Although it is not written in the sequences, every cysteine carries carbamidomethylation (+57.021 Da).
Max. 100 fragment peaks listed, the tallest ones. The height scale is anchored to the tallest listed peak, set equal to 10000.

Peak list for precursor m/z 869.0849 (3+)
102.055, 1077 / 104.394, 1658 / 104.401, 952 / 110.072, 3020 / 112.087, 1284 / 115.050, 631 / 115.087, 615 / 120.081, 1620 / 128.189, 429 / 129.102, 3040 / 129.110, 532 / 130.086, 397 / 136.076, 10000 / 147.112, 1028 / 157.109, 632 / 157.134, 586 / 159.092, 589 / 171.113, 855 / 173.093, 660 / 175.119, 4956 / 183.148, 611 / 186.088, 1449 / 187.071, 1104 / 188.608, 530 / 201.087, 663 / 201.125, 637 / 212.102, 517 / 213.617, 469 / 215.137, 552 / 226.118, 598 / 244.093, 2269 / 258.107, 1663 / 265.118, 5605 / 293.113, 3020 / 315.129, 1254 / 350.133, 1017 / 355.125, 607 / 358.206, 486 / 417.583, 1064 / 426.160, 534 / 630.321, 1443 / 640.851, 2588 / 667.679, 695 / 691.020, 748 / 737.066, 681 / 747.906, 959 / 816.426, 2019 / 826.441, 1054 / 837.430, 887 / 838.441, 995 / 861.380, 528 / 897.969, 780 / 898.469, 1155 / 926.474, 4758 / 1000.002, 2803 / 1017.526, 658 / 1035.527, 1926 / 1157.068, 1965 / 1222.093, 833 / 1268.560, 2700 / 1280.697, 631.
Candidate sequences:
  YEGGEAFGYHVDNALRPVPGTAER: 0.99
Modifications: none
Chemical formula: C115H169N33O37
Calculated mass: 2604.2357 Da
Precursor error: -1.1 ppm
Intensity explained: 71%
Bond coverage: 12 of 23
Order taken from the database: Y1-E2, G4-E5, V11-D12, N13-R16, P17-V18, P19-E23
Marked peaks: imm. Y 136.08; a2 265.12; y1 175.12; y17++ 926.47; imm. H 110.07; b2 293.11; y18++ 1000.00; y12++ 640.85; internal EGG 244.09; y15++ 816.43; y22++ 1157.07; y19++ 1035.53; internal GEA 258.11; imm. F 120.08; internal NA 186.09; y6 630.32; imm. R-NH3 112.09; internal GGEA 315.13; y16++ 13C 898.47; internal EG 187.07; imm. E 102.06; y8 826.44; b3 350.13; y14++ 747.91; y16++ 897.97; internal EA 201.09; internal TA 173.09; y1-H2O 157.11; internal GG 115.05; y12 1280.70

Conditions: The analysed material came from Bordetella bronchiseptica. Digestion was done with trypsin. Note that the instrument was Q Exactive.